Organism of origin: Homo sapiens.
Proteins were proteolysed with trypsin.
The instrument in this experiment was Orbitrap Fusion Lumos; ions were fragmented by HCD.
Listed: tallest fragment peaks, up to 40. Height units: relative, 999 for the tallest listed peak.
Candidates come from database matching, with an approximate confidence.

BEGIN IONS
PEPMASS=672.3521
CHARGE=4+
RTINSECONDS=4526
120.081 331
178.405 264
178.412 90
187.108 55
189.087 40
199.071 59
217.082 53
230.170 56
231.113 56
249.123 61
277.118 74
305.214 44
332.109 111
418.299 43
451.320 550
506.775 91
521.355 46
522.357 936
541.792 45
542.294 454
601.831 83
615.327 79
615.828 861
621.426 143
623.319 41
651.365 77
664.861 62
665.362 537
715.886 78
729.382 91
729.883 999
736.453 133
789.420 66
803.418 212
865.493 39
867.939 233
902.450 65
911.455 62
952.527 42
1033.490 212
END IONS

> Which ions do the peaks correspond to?
120.081 (immonium F), 189.087 (ES-CO internal), 199.071 (ES-H2O internal), 217.082 (ES internal), 249.123 (EF-CO internal), 277.118 (EF internal), 305.214 (tag ion), 332.109 (SED internal), 451.320 (y1), 506.775 (b7²⁺), 522.357 (y2), 542.294 (b8²⁺), 615.828 (b9²⁺), 621.426 (y3), 665.362 (b10²⁺), 729.883 (b11²⁺), 736.453 (y4), 803.418 (b12²⁺), 865.493 (y5), 867.939 (b13²⁺), 902.450 (b14-H2O²⁺), 911.455 (b14²⁺), 952.527 (y6), 1033.490 (b16²⁺)

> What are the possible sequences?
TGNSK[+304.2071]GYAFVEFESEDVAK[+304.2071]
Probability: 99%

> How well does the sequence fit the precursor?
Calculated m/z 672.3519 implies an error of +0.4 ppm.